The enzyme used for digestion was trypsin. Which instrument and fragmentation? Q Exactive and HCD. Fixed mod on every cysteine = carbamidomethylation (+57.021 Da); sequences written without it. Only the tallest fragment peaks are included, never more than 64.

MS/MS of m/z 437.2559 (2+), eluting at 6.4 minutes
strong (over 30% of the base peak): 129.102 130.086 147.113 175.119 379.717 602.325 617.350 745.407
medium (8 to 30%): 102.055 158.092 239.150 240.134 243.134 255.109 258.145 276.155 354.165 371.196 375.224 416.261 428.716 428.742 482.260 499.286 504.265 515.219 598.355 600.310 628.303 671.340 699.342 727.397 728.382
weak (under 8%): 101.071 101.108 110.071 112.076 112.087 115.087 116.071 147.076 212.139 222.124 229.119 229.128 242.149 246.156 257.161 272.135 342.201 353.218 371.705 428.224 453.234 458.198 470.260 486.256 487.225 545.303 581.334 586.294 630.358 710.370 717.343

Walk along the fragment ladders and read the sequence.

Precursor: m/z 437.2559; charge: 2+; neutral mass: 872.497 Da.

y ladder, read from the C-terminal end, beginning with water plus a proton (19.018):
y1 147.113: +128.095 = K
y2 276.155: +129.042 = E
y3 375.224: +99.069 = V
y4 504.265: +129.041 = E
y5 617.350: +113.085 = L/I
y6 745.407: +128.057 = Q
Interval from the last y ion to the full peptide (MH+): 128.10 = K

b ladder as read from the N-terminus, with a proton (1.007) as the base:
b2 257.161: +256.154 = a gap that may be K + Q (this step gives no order)
b4 499.286: +242.125 = a gap that may be E + L/I, or K + N (this step gives no order)
b5 598.355: +99.069 = V
b6 727.397: +129.042 = E
MH+ less water exceeds the last b ion by 128.10, corresponding to K

The peptide comes out as KQLEVEK, calculated mass 872.497 Da. These steps cannot tell L from I.

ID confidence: 99%
Peaks accounted for: 129.102 -> y1-H2O; 617.350 -> y5; 147.113 -> y1; 745.407 -> y6; 130.086 -> y1-NH3; 728.382 -> y6-NH3; 240.134 -> b2-NH3; 428.742 -> p-NH3++; 727.397 -> b6; 258.145 -> y2-H2O; 375.224 -> y3; 276.155 -> y2; 102.055 -> E immonium; 504.265 -> y4; 482.260 -> b4-NH3; 243.134 -> internal LE; 598.355 -> b5; 239.150 -> b2-H2O; 499.286 -> b4; 242.149 -> internal QL; 229.119 -> internal EV; 257.161 -> b2; 486.256 -> y4-H2O; 101.071 -> Q immonium; 101.108 -> a1; 710.370 -> b6-NH3; 581.334 -> b5-NH3; 342.201 -> internal LEV; 353.218 -> b3-NH3; 470.260 -> internal QLEV
Another precursor seems to contribute: DRGEGLAR [z=2] - 175.119 -> y1; 246.156 -> y2; 272.135 -> b2; 416.261 -> y4; 458.198 -> b4; 515.219 -> b5; 545.303 -> y5; 602.325 -> y6; 628.303 -> b6; 699.342 -> b7